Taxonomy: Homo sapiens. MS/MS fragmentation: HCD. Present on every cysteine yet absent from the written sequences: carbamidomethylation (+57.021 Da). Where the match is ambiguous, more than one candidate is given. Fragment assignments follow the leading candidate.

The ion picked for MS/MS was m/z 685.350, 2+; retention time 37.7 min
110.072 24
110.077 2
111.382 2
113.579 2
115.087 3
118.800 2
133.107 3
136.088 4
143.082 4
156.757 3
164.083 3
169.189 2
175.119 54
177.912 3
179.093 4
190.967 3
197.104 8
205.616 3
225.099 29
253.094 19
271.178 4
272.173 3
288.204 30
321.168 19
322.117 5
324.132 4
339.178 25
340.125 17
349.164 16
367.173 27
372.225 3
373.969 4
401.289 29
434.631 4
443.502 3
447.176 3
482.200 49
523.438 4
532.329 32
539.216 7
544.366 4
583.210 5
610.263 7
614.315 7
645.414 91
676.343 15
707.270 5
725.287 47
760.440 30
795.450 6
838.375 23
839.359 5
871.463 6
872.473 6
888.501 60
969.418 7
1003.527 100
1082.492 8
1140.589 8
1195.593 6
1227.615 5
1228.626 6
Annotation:
y1+ +R	175.119
y2+ +L	288.204
y3+ +L	401.289
y4+ +M	532.329
y5+ +I	645.414
y6+ +D	760.440
y7+ +Q	888.501
y8+ +D	1003.527
y9+ +H	1140.589
y10+ +S	1227.615
y10++	614.315
b2+ +AA	143.082
b4+ +SH	367.173
b5+ +D	482.200
b6+ +Q	610.263
b7+ +D	725.287
b8+ +I	838.375
b9+ +M	969.418
b10+ +L	1082.492
b11+ +L	1195.593
y2-NH3+	271.178
y7-NH3+	871.463
b4-H2O+	349.164
b7-H2O+	707.270
a2+	115.087
a4+	339.178
precursor-H2O++	676.343
internal SH-CO	197.104
internal SH	225.099
internal HD	253.094
internal SHD-H2O	322.117
internal SHD	340.125
imm. H	110.072
y7-NH3+ 13C	872.473
y10+ 13C	1228.626
Peptide matches:
- AASHDQDIMLLR - 0.99
Chemical formula: C57H96N18O19S
Matched intensity: 88%
Cleavages seen: 10 of 11
Organism: Homo sapiens
Precursor neutral mass: 1368.685 Da
Order not fixed by the main ion series: none